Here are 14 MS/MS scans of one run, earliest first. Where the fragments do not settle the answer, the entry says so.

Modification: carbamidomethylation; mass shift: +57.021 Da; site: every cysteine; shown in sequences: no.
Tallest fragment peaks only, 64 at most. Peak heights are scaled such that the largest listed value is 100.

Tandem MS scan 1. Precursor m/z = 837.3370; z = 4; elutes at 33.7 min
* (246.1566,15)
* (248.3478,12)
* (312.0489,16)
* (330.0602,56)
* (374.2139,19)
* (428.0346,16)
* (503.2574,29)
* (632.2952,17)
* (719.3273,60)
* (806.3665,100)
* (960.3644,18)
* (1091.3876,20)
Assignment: NASNDQSGEGMLGAGTGM(+15.99)DANGNGGNM(+15.99)SSEEQAR, possible, 40%; else NASNDQSGEGM(+15.99)LGAGTGM(+15.99)DANGNGGNMSSEEQAR, unlikely, 15%; else NASNDQSGEGM(+15.99)LGAGTGMDANGNGGNM(+15.99)SSEEQAR, unlikely, 5%; else something else, possible, 40%
Marked peaks for the first candidate: y2 at 246.1566 | y3 at 374.2139 | y4 at 503.2574 | y5 at 632.2952 | y6 at 719.3273 | y7 at 806.3665 | b10 at 960.3644 | b11 at 1091.3876

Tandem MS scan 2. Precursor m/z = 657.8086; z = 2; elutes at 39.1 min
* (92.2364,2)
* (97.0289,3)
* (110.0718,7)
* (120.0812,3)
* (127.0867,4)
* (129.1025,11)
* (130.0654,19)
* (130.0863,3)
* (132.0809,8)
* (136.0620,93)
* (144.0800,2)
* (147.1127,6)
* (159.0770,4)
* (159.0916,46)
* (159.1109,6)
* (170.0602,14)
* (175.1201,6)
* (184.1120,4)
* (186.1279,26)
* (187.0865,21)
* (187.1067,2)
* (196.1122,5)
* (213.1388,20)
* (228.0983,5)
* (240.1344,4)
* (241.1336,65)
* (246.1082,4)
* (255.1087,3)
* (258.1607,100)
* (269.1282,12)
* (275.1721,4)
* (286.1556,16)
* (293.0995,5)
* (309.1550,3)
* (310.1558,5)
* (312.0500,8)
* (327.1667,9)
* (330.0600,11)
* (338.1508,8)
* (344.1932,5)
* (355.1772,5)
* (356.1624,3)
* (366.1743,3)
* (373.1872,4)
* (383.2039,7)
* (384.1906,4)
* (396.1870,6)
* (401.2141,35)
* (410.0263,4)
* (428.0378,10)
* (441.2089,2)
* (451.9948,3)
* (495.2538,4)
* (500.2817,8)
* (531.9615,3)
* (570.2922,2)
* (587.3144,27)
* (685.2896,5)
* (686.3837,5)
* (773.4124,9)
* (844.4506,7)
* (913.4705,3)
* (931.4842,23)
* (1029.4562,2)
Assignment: WVSASVSVGS(+79.97)QK, confident, 99%
Order not shown by the fragments: W1-V2, A4-V6, S7-S10
Marked peaks: y1 at 147.1127 | y2 at 275.1721 | y6 at 685.2896 | y10 at 1029.4562 | b2 at 286.1556 | b3 at 373.1872 | y1-H2O at 129.1025 | y1-NH3 at 130.0863 | y3-H3PO4 at 344.1932 | y4-H3PO4 at 401.2141 | y5-H3PO4 at 500.2817 | y6-H3PO4 at 587.3144 | y7-H3PO4 at 686.3837 | y8-H3PO4 at 773.4124 | y9-H3PO4 at 844.4506 | y10-H3PO4 at 931.4842 | b3-H2O at 355.1772 | a2 at 258.1607 | SA internal at 159.0770 | VS-CO internal at 159.1109 | VS internal at 187.1067 | SAS-H2O internal at 228.0983 | SAS internal at 246.1082 | immonium W at 159.0916

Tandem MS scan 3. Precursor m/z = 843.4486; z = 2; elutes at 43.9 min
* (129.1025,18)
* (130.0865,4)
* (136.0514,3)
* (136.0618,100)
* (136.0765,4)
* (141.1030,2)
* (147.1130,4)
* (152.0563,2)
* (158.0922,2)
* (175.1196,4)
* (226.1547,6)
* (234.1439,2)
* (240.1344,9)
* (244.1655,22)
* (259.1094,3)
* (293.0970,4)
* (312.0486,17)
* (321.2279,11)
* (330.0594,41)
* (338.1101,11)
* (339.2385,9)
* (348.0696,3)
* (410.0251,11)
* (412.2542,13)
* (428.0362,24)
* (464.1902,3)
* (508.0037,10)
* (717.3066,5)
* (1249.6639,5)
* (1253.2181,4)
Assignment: KPIPLGVSESS(+79.97)VPAPK, possible, 40%; else KPIPLGVSES(+79.97)SVPAPK, unlikely, 25%; else KPIPLGVS(+79.97)ESSVPAPK, unlikely, 25%
Marked peaks for the first candidate: y1 at 147.1130 | y2 at 244.1655 | y4 at 412.2542 | b2 at 226.1547 | b3 at 339.2385 | y1-H2O at 129.1025 | y1-NH3 at 130.0865 | b3-H2O at 321.2279

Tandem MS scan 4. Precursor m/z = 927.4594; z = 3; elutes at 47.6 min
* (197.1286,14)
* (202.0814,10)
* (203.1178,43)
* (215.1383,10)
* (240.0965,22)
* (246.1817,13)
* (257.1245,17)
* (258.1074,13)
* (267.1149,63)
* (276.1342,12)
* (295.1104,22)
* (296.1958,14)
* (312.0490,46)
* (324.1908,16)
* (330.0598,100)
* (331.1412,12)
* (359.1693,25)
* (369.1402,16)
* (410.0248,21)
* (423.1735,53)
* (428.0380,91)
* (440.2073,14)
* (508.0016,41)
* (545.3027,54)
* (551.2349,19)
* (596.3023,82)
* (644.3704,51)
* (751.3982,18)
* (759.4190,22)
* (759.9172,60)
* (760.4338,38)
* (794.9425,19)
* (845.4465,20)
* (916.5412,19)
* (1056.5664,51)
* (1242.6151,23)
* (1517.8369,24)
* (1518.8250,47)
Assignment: M(+15.99)FQQEVTITAPNGLHT(+79.97)RPAAQFVK, probable, 90%
Order not shown by the fragments: M1-F2, E5-T16, P18-Q21, V23-K24
Marked peaks: y2 at 246.1817 | y3²⁺ at 197.1286 | y7 at 760.4338 | y8 at 916.5412 | b2 at 295.1104 | b3 at 423.1735 | b4 at 551.2349 | y14-H3PO4 at 1517.8369 | y14-H3PO4²⁺ at 759.4190 | y15-H3PO4²⁺ at 794.9425 | y16-H3PO4²⁺ at 845.4465 | b3-CH4SO at 359.1693 | a2 at 267.1149

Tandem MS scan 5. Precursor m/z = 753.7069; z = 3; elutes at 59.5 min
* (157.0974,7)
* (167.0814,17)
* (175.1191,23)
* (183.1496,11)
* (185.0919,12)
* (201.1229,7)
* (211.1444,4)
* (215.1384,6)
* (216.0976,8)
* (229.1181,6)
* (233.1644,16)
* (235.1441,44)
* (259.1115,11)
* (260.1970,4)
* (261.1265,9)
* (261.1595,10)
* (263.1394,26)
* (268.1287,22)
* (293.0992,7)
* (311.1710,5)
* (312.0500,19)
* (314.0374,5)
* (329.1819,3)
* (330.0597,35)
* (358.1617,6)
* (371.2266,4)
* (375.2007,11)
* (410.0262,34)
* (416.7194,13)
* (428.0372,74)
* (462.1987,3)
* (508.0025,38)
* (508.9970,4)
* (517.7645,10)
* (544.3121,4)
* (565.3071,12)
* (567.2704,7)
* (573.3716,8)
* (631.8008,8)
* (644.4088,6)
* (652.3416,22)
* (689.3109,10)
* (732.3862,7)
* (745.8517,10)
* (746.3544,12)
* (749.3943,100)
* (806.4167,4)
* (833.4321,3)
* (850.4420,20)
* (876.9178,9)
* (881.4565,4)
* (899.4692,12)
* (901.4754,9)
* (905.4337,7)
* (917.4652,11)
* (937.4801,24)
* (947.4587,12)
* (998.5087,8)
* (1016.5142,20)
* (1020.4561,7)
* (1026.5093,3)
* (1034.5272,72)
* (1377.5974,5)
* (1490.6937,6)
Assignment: LFSQLTGST(+79.97)PLPSTPSYNIR, unlikely, 35%; else LFSQLTGS(+79.97)TPLPSTPSYNIR, unlikely, 25%; else LFS(+79.97)QLTGSTPLPSTPSYNIR, unlikely, 20%; else LFSQLT(+79.97)GSTPLPSTPSYNIR, unlikely, 10%
Marked peaks for the first candidate: y1 at 175.1191 | y4 at 565.3071 | y5 at 652.3416 | y6 at 749.3943 | y6²⁺ at 375.2007 | y7 at 850.4420 | y8 at 937.4801 | y9 at 1034.5272 | y9²⁺ at 517.7645 | b2 at 261.1595 | y7-H2O²⁺ at 416.7194 | y9-H2O at 1016.5142 | y17-H2O²⁺ at 947.4587 | b9-H3PO4 at 917.4652 | a2 at 233.1644 | SQL-H2O internal at 311.1710 | SQL internal at 329.1819 | PSYN internal at 462.1987

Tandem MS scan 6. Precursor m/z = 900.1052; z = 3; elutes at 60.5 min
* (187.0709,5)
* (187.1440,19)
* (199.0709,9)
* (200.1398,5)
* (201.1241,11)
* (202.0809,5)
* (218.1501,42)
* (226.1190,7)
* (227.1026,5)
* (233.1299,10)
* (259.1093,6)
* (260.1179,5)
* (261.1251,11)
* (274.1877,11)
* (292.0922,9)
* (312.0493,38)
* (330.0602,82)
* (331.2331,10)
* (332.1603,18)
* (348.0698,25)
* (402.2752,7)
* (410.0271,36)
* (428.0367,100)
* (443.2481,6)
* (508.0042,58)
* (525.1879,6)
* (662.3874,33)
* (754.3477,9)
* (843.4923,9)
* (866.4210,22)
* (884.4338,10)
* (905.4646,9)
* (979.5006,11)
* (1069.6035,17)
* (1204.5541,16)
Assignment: QPISESELLQGTLES(+79.97)TNEPYAIAK, possible, 55%; else QPISESELLQGTLEST(+79.97)NEPYAIAK, unlikely, 20%; else QPISESELLQGT(+79.97)LESTNEPYAIAK, unlikely, 10%; else something else, unlikely, 15%
Marked peaks for the first candidate: y2 at 218.1501 | y3 at 331.2331 | y4 at 402.2752 | y6 at 662.3874 | y8 at 905.4646 | b2 at 226.1190 | b8 at 884.4338 | y2-H2O at 200.1398 | y2-NH3 at 201.1241 | b8-H2O at 866.4210 | b9-H2O at 979.5006 | PYA internal at 332.1603 | SELL internal at 443.2481

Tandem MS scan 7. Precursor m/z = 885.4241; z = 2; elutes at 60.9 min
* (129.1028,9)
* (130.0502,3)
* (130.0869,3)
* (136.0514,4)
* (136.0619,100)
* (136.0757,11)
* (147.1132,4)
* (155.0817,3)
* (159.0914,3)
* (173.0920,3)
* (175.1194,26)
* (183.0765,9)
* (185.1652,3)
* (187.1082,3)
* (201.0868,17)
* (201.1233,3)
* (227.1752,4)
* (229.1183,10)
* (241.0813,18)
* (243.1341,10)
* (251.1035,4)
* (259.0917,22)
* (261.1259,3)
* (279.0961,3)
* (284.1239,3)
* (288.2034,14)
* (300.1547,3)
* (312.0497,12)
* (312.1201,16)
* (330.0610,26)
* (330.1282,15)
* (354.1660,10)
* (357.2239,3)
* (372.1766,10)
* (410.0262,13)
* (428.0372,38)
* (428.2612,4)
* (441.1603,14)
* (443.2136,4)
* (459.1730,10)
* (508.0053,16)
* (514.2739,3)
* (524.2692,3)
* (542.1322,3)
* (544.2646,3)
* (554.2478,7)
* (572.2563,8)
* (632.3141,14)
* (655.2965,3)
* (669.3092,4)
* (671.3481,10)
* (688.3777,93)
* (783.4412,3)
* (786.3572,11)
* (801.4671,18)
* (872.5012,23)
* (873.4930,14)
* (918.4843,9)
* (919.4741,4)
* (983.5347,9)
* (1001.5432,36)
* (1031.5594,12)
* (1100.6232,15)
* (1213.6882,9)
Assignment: EAEELVEAIPYAS(+79.97)LR, confident, 99%
Order not shown by the fragments: E1-A2, V6-I9, P10-S13
Marked peaks: y1 at 175.1194 | y2 at 288.2034 | y6 at 786.3572 | b2 at 201.0868 | b3 at 330.1282 | b4 at 459.1730 | b5 at 572.2563 | y3-H3PO4 at 357.2239 | y4-H3PO4 at 428.2612 | y6-H3PO4 at 688.3777 | y7-H3PO4 at 801.4671 | y8-H3PO4 at 872.5012 | y9-H3PO4 at 1001.5432 | y11-H3PO4 at 1213.6882 | b2-H2O at 183.0765 | b3-H2O at 312.1201 | b4-H2O at 441.1603 | b5-H2O at 554.2478 | a2 at 173.0920 | a5 at 544.2646 | VE-CO internal at 201.1233 | VE internal at 229.1183 | EE-H2O internal at 241.0813 | EL internal at 243.1341 | EE internal at 259.0917 | PY internal at 261.1259 | VEA internal at 300.1547 | EEL-H2O internal at 354.1660 | EEL internal at 372.1766 | AEEL internal at 443.2136 | immonium Y at 136.0757

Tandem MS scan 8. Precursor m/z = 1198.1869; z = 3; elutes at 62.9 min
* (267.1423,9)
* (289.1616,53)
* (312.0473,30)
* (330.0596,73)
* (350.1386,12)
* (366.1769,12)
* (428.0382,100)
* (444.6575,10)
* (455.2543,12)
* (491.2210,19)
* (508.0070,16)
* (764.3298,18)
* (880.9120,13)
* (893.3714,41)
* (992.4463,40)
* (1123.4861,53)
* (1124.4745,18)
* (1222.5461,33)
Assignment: GVGGDEDANM(+15.99)ETIIYEGYGPGGTAVMVECLSDNR, possible, 60%; else something else, possible, 40%
Marked peaks: y2 at 289.1616 | y4 at 491.2210 | y6 at 764.3298 | y7 at 893.3714 | y8 at 992.4463 | y9 at 1123.4861 | y10 at 1222.5461

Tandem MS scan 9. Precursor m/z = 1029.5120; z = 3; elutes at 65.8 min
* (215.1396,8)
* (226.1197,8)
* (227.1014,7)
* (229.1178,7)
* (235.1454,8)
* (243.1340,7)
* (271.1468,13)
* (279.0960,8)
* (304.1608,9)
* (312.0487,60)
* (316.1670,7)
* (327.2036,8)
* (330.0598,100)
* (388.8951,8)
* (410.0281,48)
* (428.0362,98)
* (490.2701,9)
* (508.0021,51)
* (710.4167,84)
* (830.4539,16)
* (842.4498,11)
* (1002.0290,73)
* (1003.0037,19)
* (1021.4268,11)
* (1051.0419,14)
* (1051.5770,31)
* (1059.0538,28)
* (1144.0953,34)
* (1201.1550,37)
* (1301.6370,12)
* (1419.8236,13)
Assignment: AIMASDLGLNPSS(+79.97)AGSDIRVPLPPLTEER, unlikely, 35%; else AIMASDLGLNPS(+79.97)SAGSDIRVPLPPLTEER, unlikely, 35%; else AIMASDLGLNPSSAGS(+79.97)DIRVPLPPLTEER, unlikely, 20%
Marked peaks for the first candidate: y2 at 304.1608 | y9 at 1051.5770 | y12 at 1419.8236 | y12²⁺ at 710.4167 | b3 at 316.1670 | y19-H3PO4²⁺ at 1002.0290 | y20-H3PO4²⁺ at 1059.0538 | y22-H3PO4²⁺ at 1144.0953

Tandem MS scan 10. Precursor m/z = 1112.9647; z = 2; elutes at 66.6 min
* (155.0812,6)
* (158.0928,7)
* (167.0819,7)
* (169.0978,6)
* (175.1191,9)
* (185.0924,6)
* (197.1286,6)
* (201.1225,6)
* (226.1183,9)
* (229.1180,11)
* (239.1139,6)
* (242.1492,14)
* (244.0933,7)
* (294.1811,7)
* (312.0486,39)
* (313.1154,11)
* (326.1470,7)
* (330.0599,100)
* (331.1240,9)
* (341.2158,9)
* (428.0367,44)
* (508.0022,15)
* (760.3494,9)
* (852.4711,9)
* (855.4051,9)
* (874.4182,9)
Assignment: no peptide assigned

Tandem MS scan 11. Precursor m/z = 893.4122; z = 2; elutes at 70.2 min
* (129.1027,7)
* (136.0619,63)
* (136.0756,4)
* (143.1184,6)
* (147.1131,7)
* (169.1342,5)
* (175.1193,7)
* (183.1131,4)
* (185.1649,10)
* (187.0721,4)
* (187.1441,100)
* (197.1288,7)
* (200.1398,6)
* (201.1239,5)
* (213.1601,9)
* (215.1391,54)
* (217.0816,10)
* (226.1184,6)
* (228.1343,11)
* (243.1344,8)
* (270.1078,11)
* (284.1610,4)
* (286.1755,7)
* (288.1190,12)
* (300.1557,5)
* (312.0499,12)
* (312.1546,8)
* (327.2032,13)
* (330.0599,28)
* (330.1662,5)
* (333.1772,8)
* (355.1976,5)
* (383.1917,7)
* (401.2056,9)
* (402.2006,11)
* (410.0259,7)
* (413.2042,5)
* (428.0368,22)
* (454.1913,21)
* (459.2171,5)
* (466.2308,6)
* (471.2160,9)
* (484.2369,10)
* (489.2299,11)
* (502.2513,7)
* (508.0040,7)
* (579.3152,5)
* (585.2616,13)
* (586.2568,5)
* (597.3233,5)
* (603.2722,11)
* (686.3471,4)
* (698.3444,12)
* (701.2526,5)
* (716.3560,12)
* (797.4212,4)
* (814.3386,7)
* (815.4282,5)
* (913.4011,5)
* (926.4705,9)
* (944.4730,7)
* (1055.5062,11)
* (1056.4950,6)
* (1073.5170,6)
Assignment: TLADTLEEVLNSS(+79.97)ADK, probable, 85%; else TLADTLEEVLNS(+79.97)SADK, unlikely, 10%
Order not shown by the fragments: T1-L2, N11-S13, A14-D15
Marked peaks for the first candidate: y1 at 147.1131 | y3 at 333.1772 | y6 at 701.2526 | y7 at 814.3386 | y8 at 913.4011 | y10²⁺ at 586.2568 | b2 at 215.1391 | b3 at 286.1755 | b4 at 401.2056 | b5 at 502.2513 | y1-H2O at 129.1027 | y4-H3PO4 at 402.2006 | y5-H3PO4 at 489.2299 | y6-H3PO4 at 603.2722 | y7-H3PO4 at 716.3560 | y8-H3PO4 at 815.4282 | y9-H3PO4 at 944.4730 | y10-H3PO4 at 1073.5170 | b2-H2O at 197.1288 | b4-H2O at 383.1917 | b5-H2O at 484.2369 | b6-H2O at 597.3233 | a2 at 187.1441 | VL-CO internal at 185.1649 | AD internal at 187.0721 | LN-CO internal at 200.1398 | VL internal at 213.1601 | DT internal at 217.0816 | LN internal at 228.1343 | LE internal at 243.1344 | ADT-H2O internal at 270.1078 | ADT internal at 288.1190 | LAD internal at 300.1557 | DTL-H2O internal at 312.1546 | VLN internal at 327.2032 | DTL internal at 330.1662

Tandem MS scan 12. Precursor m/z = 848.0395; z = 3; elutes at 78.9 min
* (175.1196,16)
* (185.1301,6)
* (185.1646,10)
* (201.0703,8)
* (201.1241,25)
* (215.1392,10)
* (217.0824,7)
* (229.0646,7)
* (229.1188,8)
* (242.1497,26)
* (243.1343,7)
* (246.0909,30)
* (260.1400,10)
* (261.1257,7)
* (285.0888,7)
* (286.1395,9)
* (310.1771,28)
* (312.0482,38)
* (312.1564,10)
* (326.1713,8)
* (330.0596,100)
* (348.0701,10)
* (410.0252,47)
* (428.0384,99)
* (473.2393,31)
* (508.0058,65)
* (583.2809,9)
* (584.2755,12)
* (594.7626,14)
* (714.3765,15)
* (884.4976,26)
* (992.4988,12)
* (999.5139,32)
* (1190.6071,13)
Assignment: MNIDTDTQWAT(+79.97)WDGILQYYK, likely, 65%; else MNIDTDT(+79.97)QWATWDGILQYYK, unlikely, 10%; else MNIDT(+79.97)DTQWATWDGILQYYK, unlikely, 10%
Marked peaks for the first candidate: y2 at 310.1771 | y3 at 473.2393 | y5 at 714.3765 | y7 at 884.4976 | y8 at 999.5139 | b2 at 246.0909 | y4-NH3 at 584.2755 | b2-NH3 at 229.0646 | DGI internal at 286.1395

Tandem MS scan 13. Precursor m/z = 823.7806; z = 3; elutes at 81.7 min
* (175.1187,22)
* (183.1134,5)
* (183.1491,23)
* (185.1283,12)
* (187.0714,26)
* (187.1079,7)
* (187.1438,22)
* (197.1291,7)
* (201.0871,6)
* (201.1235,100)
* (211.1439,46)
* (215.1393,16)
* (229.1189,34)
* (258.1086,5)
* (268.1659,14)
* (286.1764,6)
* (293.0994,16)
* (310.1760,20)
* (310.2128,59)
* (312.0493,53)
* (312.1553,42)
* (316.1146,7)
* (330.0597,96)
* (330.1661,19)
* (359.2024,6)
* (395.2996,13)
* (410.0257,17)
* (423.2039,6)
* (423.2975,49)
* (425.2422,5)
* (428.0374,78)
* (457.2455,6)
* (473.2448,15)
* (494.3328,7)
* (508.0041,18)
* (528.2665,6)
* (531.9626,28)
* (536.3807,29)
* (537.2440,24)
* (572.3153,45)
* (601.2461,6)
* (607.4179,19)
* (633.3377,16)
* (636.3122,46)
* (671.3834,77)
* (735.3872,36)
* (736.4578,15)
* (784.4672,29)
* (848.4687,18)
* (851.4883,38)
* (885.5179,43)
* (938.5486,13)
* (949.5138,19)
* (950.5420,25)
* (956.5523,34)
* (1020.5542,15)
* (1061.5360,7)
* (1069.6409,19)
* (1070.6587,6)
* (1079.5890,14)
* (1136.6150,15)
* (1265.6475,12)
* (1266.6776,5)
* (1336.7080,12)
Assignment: no confident match

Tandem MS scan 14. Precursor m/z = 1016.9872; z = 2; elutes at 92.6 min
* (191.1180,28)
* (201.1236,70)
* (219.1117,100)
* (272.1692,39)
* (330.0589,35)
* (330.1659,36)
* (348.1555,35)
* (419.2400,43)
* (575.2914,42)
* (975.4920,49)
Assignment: AFEISLEGIIATDSS(+79.97)FPR, possible, 60%; else AFEISLEGIIATDS(+79.97)SFPR, unlikely, 30%; else something else, unlikely, 10%
Marked peaks for the first candidate: y2 at 272.1692 | y3 at 419.2400 | b2 at 219.1117 | b3 at 348.1555 | y5-H3PO4 at 575.2914 | y9-H3PO4 at 975.4920 | a2 at 191.1180 | IS internal at 201.1236 | EIS internal at 330.1659

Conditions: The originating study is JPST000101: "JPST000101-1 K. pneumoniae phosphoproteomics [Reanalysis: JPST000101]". Sample: Klebsiella pneumoniae. Phosphoproteomics of bacteria using a phosphopeptide enrichment protocol designed to identify over 1000 phosphopeptides from a single bacterial sample, used to define serine/threonine phosphorylation motifs. Sample conditions: extract: phosphopeptide enrichment. Proteolytic enzyme: trypsin. Instrument | TripleTOF 5600.